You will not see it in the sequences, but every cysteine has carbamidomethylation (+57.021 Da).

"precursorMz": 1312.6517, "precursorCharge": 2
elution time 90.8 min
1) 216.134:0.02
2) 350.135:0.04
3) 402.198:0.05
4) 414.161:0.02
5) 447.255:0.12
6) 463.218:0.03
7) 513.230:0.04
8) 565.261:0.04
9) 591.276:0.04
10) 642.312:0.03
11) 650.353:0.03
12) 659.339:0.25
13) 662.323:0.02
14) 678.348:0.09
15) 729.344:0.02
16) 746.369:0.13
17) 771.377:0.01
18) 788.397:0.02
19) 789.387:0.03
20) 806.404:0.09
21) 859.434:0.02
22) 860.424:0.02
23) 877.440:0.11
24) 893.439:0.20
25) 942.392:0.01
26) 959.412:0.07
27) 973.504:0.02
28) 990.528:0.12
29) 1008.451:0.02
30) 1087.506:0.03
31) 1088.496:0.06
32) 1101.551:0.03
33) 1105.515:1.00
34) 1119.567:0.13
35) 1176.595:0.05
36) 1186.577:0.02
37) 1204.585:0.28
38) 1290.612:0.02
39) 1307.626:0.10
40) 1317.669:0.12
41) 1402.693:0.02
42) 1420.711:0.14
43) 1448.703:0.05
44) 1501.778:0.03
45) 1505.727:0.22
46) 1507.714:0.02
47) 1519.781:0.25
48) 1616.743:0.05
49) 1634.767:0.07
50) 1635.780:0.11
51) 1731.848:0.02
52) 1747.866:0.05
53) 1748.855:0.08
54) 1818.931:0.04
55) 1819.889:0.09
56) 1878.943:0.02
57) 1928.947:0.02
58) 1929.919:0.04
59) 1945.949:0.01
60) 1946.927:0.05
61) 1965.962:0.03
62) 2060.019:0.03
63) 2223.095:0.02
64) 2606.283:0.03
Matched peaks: y4 (447.255); y6 (659.339); y7 (746.369); y8 (893.439); y9 (1008.451); y10 (1105.515); y11 (1204.585); y12 (1317.669); y13 (1448.703); y14 (1505.727); y15 (1634.767); y16 (1747.866); y18 (1946.927); y19 (2060.019); y20 (2223.095); b2 (216.134); b4 (402.198); b5 (565.261); b6 (678.348); b7 (806.404); b8 (877.440); b9 (990.528); b10 (1119.567); b11 (1176.595); b12 (1307.626); b13 (1420.711); b14 (1519.781); b16 (1731.848); b17 (1878.943); b18 (1965.962); y6-NH3 (642.312); y7-NH3 (729.344); y10-H2O (1087.506); y10-NH3 (1088.496); y11-H2O (1186.577); y15-H2O (1616.743); y18-H2O (1928.947); y18-NH3 (1929.919); b7-H2O (788.397); b7-NH3 (789.387); b8-H2O (859.434); b8-NH3 (860.424); b9-NH3 (973.504); b10-H2O (1101.551); b12-NH3 (1290.612); b13-H2O (1402.693); b14-H2O (1501.778); a6 (650.353); internal ADY (350.135); internal PDSN (414.161); internal ADYL (463.218); internal PDSNV (513.230); y15 M+1 (1635.780); y16 M+1 (1748.855)
Sequence: SKADYLQALEGMIVPDFSPDSNVK [0.99]
Modified residues: none; Molecular formula: C116H182N28O39S; Cleavages seen: 17 of 23; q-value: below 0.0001; Protein match: Ubiquitin-activating enzyme E1 1 (SMACR_01774, A0A8S9A3E3); Protein positions: 760-783

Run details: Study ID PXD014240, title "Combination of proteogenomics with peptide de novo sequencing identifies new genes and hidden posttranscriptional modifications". Sampled organism(s): Sordaria macrospora. The sample: strain: R19027 (wild type); genotype: wild type; genome: PRJNA391581; material: mycelium; time: 7 days; medium: BMM liquid medium; method: trypsin digestion, pH 8. Protease: trypsin.